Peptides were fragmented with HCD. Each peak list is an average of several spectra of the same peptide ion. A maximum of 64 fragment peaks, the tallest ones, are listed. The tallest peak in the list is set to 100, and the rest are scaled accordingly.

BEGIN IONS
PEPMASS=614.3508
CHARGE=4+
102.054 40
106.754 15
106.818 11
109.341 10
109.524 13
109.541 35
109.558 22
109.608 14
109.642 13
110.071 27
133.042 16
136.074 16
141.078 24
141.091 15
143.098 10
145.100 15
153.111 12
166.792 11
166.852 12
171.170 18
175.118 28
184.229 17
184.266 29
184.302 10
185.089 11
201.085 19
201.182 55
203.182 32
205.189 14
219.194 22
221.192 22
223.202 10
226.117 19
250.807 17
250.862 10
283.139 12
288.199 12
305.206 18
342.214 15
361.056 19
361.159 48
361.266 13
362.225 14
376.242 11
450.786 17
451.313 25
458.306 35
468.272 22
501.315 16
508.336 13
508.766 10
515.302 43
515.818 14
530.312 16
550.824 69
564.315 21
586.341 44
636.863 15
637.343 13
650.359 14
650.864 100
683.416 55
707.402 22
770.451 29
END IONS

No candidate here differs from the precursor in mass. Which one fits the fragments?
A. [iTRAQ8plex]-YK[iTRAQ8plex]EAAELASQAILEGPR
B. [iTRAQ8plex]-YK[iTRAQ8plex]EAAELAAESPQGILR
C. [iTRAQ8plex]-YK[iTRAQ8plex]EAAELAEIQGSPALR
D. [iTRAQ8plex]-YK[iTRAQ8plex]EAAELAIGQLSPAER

Best fit: B

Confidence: 0.99
Fragment ions: 102.054 (immonium E), 136.074 (immonium Y), 175.118 (y1), 283.139 (int PQG), 288.199 (y2), 305.206 (intact tag), 342.214 (y6^2), 450.786 (b2^2), 458.306 (y4), 468.272 (b1), 515.302 (b3^2), 550.824 (b4^2), 586.341 (b5^2), 650.864 (b6^2), 683.416 (y6), 707.402 (b7^2), 770.451 (y7)